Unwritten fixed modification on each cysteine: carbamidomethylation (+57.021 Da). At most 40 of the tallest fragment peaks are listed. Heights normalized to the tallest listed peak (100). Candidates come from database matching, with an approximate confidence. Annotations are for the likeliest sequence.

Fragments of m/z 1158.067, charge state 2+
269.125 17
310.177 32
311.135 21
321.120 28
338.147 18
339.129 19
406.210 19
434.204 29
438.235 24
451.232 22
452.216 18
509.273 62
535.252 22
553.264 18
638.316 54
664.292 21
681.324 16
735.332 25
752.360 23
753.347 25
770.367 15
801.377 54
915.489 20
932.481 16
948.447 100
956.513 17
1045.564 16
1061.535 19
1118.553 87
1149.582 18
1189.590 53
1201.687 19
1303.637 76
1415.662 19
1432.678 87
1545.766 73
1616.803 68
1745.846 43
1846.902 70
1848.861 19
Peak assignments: 948.447 = y7, 1118.553 = y9, 1432.678 = y12, 1303.637 = y11, 1545.766 = y13, 1846.902 = y16, 1616.803 = y14, 509.273 = y4, 801.377 = y6, 638.316 = y5, 1189.590 = y10, 1745.846 = y15, 310.177 = y2, 753.347 = b8-NH3, 438.235 = y3, 752.360 = b8-H2O, 451.232 = b5-H2O, 1415.662 = y12-NH3, 1061.535 = y8, 339.129 = b4-NH3, 452.216 = b5-NH3, 338.147 = b4-H2O, 553.264 = b6-NH3, 269.125 = b3, 681.324 = b7-H2O, 770.367 = b8
Suggested sequence: NGPSLTEALENAGIFYEAQYK (confidence 0.99)
PTMs: none
Molecular formula: C104H155N25O35
Intensity explained: 79%
Bond coverage: 16 of 20
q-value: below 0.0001
Protein: Regulation of nuclear pre-mRNA domain-containing protein 2 (RPRD2, Q5VT52)
Taxon: Homo sapiens
Neutral mass: 2314.119 Da
Order not fixed by the main ion series: N1-P3, S4-L5, Y20-K21

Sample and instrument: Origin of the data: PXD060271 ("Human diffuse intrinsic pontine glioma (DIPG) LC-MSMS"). The specimen is from Homo sapiens. The protease used was trypsin. Measured on Q Exactive HF (HCD).